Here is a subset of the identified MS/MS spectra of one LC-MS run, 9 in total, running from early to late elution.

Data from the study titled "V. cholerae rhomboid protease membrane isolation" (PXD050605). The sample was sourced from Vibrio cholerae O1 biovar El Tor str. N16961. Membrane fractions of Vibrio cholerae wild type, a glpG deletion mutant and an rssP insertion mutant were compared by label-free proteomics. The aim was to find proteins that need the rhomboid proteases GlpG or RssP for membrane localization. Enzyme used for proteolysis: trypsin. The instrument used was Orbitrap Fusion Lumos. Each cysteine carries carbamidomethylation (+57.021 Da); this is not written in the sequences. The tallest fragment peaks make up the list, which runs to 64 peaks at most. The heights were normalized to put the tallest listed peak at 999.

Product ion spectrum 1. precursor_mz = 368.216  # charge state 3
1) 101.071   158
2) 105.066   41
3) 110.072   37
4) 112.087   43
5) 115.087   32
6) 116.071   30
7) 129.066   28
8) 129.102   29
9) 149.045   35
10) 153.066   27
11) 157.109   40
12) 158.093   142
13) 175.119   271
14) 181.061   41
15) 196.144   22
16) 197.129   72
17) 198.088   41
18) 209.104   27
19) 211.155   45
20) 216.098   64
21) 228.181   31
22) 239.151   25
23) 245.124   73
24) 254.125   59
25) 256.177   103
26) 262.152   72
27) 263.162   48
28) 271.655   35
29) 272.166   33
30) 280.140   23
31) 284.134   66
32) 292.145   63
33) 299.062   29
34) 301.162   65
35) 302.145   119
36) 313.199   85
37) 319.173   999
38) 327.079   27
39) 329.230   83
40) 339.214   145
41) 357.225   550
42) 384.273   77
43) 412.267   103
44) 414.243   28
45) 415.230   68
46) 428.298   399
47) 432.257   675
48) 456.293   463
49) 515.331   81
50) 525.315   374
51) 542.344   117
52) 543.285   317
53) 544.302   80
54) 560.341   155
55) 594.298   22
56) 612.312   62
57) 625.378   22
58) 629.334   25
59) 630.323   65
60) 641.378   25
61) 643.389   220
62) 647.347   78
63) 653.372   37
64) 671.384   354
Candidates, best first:
1. RVTVSQLGSR - 99%
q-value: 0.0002
Taxon: Vibrio cholerae
Fragment annotation:
| m/z | ion |
|---|---|
| 101.071 | imm. Q |
| 112.087 | imm. R-NH3 |
| 157.109 | y1-H2O |
| 158.093 | y1-NH3 |
| 175.119 | y1 |
| 198.088 | internal SQ-H2O |
| 216.098 | internal SQ |
| 228.181 | a2 |
| 239.151 | b2-NH3 |
| 245.124 | y2-NH3 |
| 256.177 | b2 |
| 262.152 | y2 |
| 263.162 | b5-H2O++ |
| 271.655 | y5-H2O++ |
| 272.166 | b5++ |
| 301.162 | y3-H2O |
| 302.145 | y3-NH3 |
| 319.173 | y3 |
| 329.230 | a3 |
| 339.214 | b3-H2O |
| 357.225 | b3 |
| 414.243 | y4-H2O |
| 415.230 | y4-NH3 |
| 428.298 | a4 |
| 432.257 | y4 |
| 456.293 | b4 |
| 525.315 | b5-H2O |
| 543.285 | y5-NH3 |
| 629.334 | y6-H2O |
| 630.323 | y6-NH3 |
| 643.389 | a6 |
| 647.347 | y6 |
| 653.372 | b6-H2O |
| 671.384 | b6 |

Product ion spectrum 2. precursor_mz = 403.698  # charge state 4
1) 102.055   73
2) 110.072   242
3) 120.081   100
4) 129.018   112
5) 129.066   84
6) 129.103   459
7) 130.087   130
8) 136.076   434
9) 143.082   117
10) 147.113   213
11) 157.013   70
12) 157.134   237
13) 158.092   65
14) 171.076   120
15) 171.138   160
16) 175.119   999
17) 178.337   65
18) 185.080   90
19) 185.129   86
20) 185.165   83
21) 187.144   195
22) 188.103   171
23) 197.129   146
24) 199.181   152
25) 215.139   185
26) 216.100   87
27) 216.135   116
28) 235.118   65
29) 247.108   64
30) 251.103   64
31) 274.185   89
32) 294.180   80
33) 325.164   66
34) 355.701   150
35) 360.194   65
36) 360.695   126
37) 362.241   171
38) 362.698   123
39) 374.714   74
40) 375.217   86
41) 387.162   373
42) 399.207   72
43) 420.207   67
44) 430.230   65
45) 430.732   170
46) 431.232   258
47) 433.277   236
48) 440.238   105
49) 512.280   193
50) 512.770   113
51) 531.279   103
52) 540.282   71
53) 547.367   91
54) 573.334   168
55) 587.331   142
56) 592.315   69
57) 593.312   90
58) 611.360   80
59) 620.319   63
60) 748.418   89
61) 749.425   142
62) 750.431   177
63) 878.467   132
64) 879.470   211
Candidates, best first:
1. VCQYPESHVLHSR - 90%
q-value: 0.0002
Taxon: Vibrio cholerae
Fragment annotation:
| m/z | ion |
|---|---|
| 102.055 | imm. E |
| 110.072 | imm. H |
| 136.076 | imm. Y |
| 158.092 | y1-NH3 |
| 175.119 | y1 |
| 374.714 | y6++ |
| 399.207 | y3 |
| 531.279 | y9++ |
| 611.360 | y5 |
| 748.418 | y6 |

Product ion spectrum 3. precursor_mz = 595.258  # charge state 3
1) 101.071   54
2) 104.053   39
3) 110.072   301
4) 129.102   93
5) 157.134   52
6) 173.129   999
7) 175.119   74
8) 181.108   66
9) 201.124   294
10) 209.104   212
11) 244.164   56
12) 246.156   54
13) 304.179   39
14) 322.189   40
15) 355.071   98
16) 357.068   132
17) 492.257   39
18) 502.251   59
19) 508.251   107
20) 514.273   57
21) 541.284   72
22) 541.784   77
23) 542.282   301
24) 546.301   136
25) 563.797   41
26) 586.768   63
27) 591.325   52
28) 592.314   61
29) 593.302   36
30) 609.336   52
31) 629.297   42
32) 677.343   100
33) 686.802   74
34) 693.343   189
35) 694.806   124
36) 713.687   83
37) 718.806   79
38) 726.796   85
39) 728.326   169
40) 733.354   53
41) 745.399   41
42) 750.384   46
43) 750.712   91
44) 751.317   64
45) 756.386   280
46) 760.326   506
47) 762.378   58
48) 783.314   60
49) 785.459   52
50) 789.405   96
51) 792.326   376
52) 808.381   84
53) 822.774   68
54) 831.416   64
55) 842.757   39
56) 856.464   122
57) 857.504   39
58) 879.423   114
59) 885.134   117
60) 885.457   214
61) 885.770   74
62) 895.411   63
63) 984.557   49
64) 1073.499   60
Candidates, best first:
1. TVM(ox)SEM(ox)GHAMMGSGVAR - 95%
Taxon: Vibrio cholerae
Fragment annotation:
| m/z | ion |
|---|---|
| 104.053 | imm. M |
| 110.072 | imm. H |
| 173.129 | a2 |
| 175.119 | y1 |
| 201.124 | b2 |
| 246.156 | y2 |
| 546.301 | y6 |
| 677.343 | y7 |
| 718.806 | y14++ |
| 760.326 | y15-CH4SO++ |
| 783.314 | y15-H2O++ |
| 792.326 | y15++ |
| 808.381 | y8 |
| 879.423 | y9 |
| 1073.499 | y11 |

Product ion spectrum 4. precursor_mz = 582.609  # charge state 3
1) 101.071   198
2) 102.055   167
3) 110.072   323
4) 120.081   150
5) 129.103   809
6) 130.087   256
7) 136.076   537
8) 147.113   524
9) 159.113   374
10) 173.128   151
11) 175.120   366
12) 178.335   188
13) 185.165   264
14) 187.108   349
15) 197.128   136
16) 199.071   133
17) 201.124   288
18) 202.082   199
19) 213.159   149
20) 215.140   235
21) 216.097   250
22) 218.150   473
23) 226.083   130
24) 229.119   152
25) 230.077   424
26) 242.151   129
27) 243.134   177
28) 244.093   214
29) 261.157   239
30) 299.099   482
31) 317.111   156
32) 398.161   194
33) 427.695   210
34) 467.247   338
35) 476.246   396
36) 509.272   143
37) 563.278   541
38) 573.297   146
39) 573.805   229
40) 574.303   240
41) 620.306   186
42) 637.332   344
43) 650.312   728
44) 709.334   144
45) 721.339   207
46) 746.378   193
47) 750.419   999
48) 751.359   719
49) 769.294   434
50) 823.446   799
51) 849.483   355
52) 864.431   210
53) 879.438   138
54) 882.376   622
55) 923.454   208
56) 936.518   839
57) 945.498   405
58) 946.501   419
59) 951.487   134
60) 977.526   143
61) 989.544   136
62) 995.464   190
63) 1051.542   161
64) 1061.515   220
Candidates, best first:
1. NEQMHELLTSSGSANK - 99%
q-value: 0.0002
Taxon: Vibrio cholerae
Fragment annotation:
| m/z | ion |
|---|---|
| 101.071 | imm. Q |
| 102.055 | imm. E |
| 110.072 | imm. H |
| 129.103 | y1-H2O |
| 130.087 | y1-NH3 |
| 147.113 | y1 |
| 216.097 | a2 |
| 226.083 | b2-H2O |
| 244.093 | b2 |
| 261.157 | y2 |
| 476.246 | y5 |
| 563.278 | y6 |
| 650.312 | y7 |
| 751.359 | y8 |
| 769.294 | b6 |
| 882.376 | b7 |
| 977.526 | y10 |
| 995.464 | b8 |

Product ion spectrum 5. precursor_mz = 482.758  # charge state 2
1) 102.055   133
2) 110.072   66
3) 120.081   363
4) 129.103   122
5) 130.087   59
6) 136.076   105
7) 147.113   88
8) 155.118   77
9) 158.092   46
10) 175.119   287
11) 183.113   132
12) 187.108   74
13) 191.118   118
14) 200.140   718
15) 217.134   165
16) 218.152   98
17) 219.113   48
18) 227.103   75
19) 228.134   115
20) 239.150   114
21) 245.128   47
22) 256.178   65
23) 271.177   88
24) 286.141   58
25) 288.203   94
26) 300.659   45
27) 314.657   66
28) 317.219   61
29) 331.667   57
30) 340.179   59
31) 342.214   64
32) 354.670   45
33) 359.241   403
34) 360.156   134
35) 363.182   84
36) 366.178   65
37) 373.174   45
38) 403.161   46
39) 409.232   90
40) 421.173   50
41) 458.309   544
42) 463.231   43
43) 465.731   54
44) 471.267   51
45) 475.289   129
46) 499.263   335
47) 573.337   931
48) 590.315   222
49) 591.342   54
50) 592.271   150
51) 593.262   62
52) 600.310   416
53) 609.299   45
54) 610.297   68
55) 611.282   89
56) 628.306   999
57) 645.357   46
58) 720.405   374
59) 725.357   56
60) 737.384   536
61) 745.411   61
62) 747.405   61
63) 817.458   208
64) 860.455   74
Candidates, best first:
1. NLFDSAVAK - 99%
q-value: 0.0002
Taxon: Vibrio cholerae
Fragment annotation:
| m/z | ion |
|---|---|
| 120.081 | imm. F |
| 129.103 | y1-H2O |
| 130.087 | y1-NH3 |
| 147.113 | y1 |
| 200.140 | a2 |
| 218.152 | y2 |
| 228.134 | b2 |
| 317.219 | y3 |
| 373.174 | internal DSAV |
| 421.173 | internal FDSA |
| 475.289 | y5 |
| 590.315 | y6 |
| 737.384 | y7 |
Likely interfering peptide: VRENEPFDVALR (3+, m/z 482.26): y1 175.119, b2 256.178, y2 288.203, y3 359.241, y4 458.309, b4 499.263, y5 573.337, b5 628.306, y6 720.405, b6 725.357, y7 817.458

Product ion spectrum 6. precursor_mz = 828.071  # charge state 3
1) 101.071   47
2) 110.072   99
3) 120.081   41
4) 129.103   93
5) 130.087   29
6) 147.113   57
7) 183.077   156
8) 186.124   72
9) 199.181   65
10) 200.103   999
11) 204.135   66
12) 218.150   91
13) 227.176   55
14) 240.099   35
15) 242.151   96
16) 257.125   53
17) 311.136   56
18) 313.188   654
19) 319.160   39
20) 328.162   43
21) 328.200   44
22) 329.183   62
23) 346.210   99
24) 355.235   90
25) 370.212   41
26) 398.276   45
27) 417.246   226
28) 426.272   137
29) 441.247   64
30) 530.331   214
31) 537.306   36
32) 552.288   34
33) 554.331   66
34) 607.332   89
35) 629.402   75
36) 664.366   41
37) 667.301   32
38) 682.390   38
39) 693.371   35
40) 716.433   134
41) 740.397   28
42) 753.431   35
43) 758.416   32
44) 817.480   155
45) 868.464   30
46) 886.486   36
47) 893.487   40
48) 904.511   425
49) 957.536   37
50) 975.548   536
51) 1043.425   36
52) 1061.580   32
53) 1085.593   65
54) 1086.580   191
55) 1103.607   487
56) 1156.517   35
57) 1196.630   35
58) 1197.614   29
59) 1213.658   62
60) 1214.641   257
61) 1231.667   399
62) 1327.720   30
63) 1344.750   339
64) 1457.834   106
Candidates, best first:
1. GKEQHISIPAHQIDADFFEDGK - 90%
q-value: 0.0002
Taxon: Vibrio cholerae
Fragment annotation:
| m/z | ion |
|---|---|
| 101.071 | imm. Q |
| 110.072 | imm. H |
| 120.081 | imm. F |
| 129.103 | y1-H2O |
| 130.087 | y1-NH3 |
| 147.113 | y1 |
| 186.124 | b2 |
| 204.135 | y2 |
| 319.160 | y3 |
| 693.371 | b6 |
| 893.487 | b8 |
| 1043.425 | y9 |
| 1061.580 | b10 |
| 1156.517 | y10 |
Likely interfering peptide: AQILQQASTSVLAQAK (2+, m/z 828.97): b2 200.103, y2 218.150, b3 313.188, y3 346.210, y4 417.246, b4 426.272, y5 530.331, b5 554.331, y6 629.402, b6 682.390, y7 716.433, b7 753.431, y8 817.480, y9 904.511, y10 975.548, y11 1103.607, y12 1231.667, y13 1344.750, y14 1457.834

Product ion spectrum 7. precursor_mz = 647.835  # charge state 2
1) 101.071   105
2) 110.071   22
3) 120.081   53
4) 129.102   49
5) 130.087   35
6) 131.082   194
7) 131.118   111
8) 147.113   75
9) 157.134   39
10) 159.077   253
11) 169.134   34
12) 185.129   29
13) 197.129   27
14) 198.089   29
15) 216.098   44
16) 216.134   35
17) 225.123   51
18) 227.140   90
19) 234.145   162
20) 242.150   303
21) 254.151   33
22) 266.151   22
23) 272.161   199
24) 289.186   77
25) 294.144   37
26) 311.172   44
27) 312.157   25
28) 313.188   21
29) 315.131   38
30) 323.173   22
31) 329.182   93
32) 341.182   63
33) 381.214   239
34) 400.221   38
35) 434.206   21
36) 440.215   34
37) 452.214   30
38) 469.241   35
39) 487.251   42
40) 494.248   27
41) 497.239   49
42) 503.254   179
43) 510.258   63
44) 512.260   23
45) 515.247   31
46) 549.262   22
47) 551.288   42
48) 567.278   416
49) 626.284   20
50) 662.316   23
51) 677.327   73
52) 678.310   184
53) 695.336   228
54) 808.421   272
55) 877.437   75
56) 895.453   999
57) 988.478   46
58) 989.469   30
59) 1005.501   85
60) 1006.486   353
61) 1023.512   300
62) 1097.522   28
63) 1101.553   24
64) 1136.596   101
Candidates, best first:
1. SALQSLQGEFSK - 99%
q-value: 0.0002
Taxon: Vibrio cholerae
Fragment annotation:
| m/z | ion |
|---|---|
| 101.071 | imm. Q |
| 120.081 | imm. F |
| 129.102 | y1-H2O |
| 130.087 | y1-NH3 |
| 131.082 | a2 |
| 147.113 | y1 |
| 157.134 | internal AL-CO |
| 159.077 | b2 |
| 185.129 | internal AL |
| 198.089 | internal QS-H2O |
| 216.098 | internal QS |
| 216.134 | y2-H2O |
| 234.145 | y2 |
| 242.150 | internal LQ |
| 254.151 | b3-H2O |
| 272.161 | b3 |
| 311.172 | internal LQS-H2O |
| 313.188 | internal ALQ |
| 315.131 | internal QGE |
| 329.182 | internal LQS |
| 381.214 | y3 |
| 400.221 | b4 |
| 469.241 | b5-H2O |
| 487.251 | b5 |
| 503.254 | y9-H2O++ |
| 510.258 | y4 |
| 512.260 | y9++ |
| 549.262 | y5-H2O |
| 567.278 | y5 |
| 677.327 | y6-H2O |
| 678.310 | y6-NH3 |
| 695.336 | y6 |
| 808.421 | y7 |
| 877.437 | y8-H2O |
| 895.453 | y8 |
| 1005.501 | y9-H2O |
| 1006.486 | y9-NH3 |
| 1023.512 | y9 |
| 1136.596 | y10 |

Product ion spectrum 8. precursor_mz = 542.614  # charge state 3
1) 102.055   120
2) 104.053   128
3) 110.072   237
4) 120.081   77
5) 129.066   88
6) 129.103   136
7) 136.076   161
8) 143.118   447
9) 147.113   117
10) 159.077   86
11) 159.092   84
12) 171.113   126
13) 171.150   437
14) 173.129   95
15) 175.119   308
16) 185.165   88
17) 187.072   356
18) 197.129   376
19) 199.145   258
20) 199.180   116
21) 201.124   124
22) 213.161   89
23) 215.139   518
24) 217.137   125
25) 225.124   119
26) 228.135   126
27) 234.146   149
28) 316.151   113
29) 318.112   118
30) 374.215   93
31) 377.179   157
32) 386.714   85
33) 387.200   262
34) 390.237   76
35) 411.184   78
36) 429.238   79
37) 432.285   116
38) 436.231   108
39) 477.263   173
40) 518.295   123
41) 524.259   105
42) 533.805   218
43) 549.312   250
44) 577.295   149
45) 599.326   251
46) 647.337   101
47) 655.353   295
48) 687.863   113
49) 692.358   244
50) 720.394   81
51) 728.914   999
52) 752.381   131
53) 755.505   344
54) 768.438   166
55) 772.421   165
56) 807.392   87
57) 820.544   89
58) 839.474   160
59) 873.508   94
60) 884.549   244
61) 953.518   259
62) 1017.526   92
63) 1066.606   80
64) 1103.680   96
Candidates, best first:
1. EIGEMLNALHQGVSK - 99%
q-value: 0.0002
Taxon: Vibrio cholerae
Fragment annotation:
| m/z | ion |
|---|---|
| 102.055 | a1 |
| 104.053 | imm. M |
| 110.072 | imm. H |
| 129.103 | y1-H2O |
| 147.113 | y1 |
| 215.139 | a2 |
| 225.124 | b2-H2O |
| 234.146 | y2 |
| 318.112 | internal GEM |
| 390.237 | y4 |
| 411.184 | b4-H2O |
| 436.231 | internal NALH |
| 477.263 | y9++ |
| 518.295 | y5 |
| 533.805 | y10++ |
| 599.326 | y11++ |
| 655.353 | y6 |
| 692.358 | y13++ |
| 768.438 | y7 |
| 839.474 | y8 |
| 953.518 | y9 |
| 1066.606 | y10 |

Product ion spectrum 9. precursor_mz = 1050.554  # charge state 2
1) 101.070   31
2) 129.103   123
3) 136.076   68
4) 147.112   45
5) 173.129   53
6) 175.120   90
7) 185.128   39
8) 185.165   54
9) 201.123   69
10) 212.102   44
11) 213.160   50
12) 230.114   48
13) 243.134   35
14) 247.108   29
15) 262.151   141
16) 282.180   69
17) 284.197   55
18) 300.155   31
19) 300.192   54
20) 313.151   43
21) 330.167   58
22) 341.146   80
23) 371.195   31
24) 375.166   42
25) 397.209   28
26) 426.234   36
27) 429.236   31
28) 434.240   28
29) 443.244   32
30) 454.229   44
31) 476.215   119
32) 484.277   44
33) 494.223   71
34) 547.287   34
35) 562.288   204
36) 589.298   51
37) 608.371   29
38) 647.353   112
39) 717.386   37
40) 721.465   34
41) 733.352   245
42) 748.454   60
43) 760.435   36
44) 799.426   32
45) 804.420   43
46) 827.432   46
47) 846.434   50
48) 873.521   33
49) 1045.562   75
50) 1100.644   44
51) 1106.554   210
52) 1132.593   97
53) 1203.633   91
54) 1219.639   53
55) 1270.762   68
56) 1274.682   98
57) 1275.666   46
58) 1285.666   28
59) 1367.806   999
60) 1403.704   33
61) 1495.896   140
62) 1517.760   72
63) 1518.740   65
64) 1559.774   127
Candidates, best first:
1. AIVAEVNEAASGALSAVVADSR - 99%
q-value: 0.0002
Taxon: Vibrio cholerae
Fragment annotation:
| m/z | ion |
|---|---|
| 175.120 | y1 |
| 185.128 | b2 |
| 262.151 | y2 |
| 284.197 | b3 |
| 484.277 | b5 |
| 547.287 | y5 |
| 717.386 | y7 |
| 804.420 | y8 |
| 1045.562 | y11 |
| 1132.593 | y12 |
| 1203.633 | y13 |
| 1274.682 | y14 |
| 1403.704 | y15 |
| 1517.760 | y16 |